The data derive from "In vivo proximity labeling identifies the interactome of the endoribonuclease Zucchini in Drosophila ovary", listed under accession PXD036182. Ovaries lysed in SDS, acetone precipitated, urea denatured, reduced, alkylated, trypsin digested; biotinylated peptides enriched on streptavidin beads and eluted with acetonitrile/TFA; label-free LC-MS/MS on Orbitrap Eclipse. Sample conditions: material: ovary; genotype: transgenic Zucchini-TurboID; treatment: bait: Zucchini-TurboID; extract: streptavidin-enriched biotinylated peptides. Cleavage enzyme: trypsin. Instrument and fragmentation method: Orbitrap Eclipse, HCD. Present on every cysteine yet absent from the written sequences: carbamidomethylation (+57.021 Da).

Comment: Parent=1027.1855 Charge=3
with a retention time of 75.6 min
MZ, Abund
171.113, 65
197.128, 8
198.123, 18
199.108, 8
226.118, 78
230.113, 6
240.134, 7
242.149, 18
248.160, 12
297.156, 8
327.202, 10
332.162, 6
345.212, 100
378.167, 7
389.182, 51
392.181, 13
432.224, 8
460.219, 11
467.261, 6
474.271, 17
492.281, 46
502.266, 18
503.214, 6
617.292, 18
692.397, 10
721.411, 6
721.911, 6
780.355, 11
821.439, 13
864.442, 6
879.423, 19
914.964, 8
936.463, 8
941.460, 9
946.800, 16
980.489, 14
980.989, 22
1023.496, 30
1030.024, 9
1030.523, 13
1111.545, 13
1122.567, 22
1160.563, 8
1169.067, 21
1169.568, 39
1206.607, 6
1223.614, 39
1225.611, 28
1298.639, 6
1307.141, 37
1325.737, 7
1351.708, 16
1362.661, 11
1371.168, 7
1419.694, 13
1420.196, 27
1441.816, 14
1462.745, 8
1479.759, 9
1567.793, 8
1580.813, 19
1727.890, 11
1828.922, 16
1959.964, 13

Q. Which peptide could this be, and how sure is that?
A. VAAPQYIDYVMTFTQKTVSDESIFPTK (99%)

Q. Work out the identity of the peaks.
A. y(3) at 345.212, int. PQ at 226.118, b(2) at 171.113, int. PQY at 389.182, y(4) at 492.281, y(20)++ 13C at 1169.568, y(11) at 1223.614, y(22)++ at 1307.141, y(9) at 1023.496, y(21)++ at 1225.611, y(24)++ 13C at 1420.196, y(10) at 1122.567, y(17)++ 13C at 980.989, y(20)++ at 1169.067, y(14) at 1580.813, int. PQYID at 617.292, b(3) at 242.149, int. PQ-CO at 198.123, int. PQYI at 502.266, y(4)-H2O at 474.271, y(12) at 1351.708, y(16) at 1828.922, y(24)+++ at 946.800, y(17)++ at 980.489, y(7) at 821.439, y(19)++ at 1111.545, y(17) at 1959.964, y(24)++ at 1419.694, y(18)++ 13C at 1030.523, int. YID at 392.181, y(2) at 248.160, y(15) at 1727.890, int. PQYIDY at 780.355, y(23)-NH3++ at 1362.661, y(8)-NH3++ at 460.219, y(6) at 692.397, y(3)-H2O at 327.202, y(18)++ at 1030.024, y(13) at 1479.759, y(20)-NH3++ at 1160.563, int. APQ at 297.156, int. PT at 199.108, y(13)-NH3 at 1462.745, y(8) at 936.463, y(16)++ at 914.964, int. AAP at 240.134, int. DYV at 378.167, y(23)++ at 1371.168, y(15)++ at 864.442, b(5) at 467.261, y(22)-NH3++ at 1298.639, int. VMT at 332.162, int. TQ at 230.113